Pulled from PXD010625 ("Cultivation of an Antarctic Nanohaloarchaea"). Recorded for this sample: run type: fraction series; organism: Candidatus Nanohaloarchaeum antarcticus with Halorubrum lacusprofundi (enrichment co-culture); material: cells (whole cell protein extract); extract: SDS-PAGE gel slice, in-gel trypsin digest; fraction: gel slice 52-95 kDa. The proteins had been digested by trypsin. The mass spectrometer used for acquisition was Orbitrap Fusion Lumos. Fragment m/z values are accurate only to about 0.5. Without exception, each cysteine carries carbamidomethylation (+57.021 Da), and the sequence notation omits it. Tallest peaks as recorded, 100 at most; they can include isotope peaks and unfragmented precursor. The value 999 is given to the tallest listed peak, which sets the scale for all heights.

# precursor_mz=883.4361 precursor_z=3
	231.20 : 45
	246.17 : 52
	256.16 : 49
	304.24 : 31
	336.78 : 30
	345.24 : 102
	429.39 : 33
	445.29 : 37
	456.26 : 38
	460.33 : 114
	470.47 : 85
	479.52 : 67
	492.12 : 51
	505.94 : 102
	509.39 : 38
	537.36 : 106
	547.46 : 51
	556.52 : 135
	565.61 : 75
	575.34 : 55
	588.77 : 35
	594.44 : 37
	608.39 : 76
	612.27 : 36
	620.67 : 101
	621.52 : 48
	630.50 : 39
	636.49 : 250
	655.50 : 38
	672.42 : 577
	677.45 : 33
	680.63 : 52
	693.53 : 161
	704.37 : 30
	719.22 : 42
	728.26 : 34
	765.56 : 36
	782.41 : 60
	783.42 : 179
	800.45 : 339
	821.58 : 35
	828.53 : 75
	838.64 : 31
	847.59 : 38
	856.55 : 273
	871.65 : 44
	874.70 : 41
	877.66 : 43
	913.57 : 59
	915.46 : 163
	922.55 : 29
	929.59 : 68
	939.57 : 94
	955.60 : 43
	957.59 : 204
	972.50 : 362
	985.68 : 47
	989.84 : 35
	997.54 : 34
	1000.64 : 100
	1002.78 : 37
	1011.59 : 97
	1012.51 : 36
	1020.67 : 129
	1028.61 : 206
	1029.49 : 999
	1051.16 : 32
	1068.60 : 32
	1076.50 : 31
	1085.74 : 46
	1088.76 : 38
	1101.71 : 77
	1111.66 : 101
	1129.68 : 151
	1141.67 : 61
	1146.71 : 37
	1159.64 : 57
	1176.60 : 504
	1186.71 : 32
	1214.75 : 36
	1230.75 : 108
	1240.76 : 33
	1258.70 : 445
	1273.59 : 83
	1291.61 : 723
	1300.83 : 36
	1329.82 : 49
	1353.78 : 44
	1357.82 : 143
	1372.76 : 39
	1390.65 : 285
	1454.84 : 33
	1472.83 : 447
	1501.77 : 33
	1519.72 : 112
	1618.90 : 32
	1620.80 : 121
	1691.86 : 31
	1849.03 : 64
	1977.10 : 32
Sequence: VRAPLVGYTATEVDFGGDQPDDVAR [99%]
Modified residues: none
Elemental formula: C115H178N32O40
Monoisotopic mass: 2647.2878 Da
Mass error: -0.5 ppm
Share of listed intensity explained: 80%
Cleavages seen: 20 of 24
Order not shown by the fragments: V1-R2, A3-L5, A24-R25
Explained peaks:
m/z 246.17: y(2)
m/z 256.16: b(2)
m/z 336.78: y(6)^2+
m/z 345.24: y(3)
m/z 460.33: y(4)
m/z 470.47: b(9)-18^2+
m/z 479.52: b(9)^2+
m/z 505.94: b(10)-18^2+
m/z 509.39: a(5)
m/z 537.36: b(5)
m/z 556.52: b(11)-18^2+
m/z 575.34: y(5)
m/z 636.49: b(6)
m/z 672.42: y(6)
m/z 693.53: b(7)
m/z 782.41: y(7)-18
m/z 783.42: y(7)-17
m/z 800.45: y(7)
m/z 828.53: a(8)
m/z 838.64: b(8)-18
m/z 856.55: b(8)
m/z 915.46: y(8)
m/z 929.59: a(9)
m/z 939.57: b(9)-18
m/z 957.59: b(9)
m/z 972.50: y(9)
m/z 1000.64: a(10)
m/z 1011.59: b(10)-17 or y(10)-18
m/z 1028.61: b(10)
m/z 1029.49: y(10)
m/z 1101.71: a(11)
m/z 1111.66: b(11)-18
m/z 1129.68: b(11)
m/z 1159.64: y(11)-17
m/z 1176.60: y(11)
m/z 1230.75: a(12)
m/z 1240.76: b(12)-18
m/z 1258.70: b(12)
m/z 1273.59: y(12)-18
m/z 1291.61: y(12)
m/z 1357.82: b(13)
m/z 1390.65: y(13)
m/z 1454.84: b(14)-18
m/z 1472.83: b(14)
m/z 1519.72: y(14)
m/z 1620.80: y(15)
m/z 1691.86: y(16)
m/z 1849.03: b(18)
m/z 1977.10: b(19)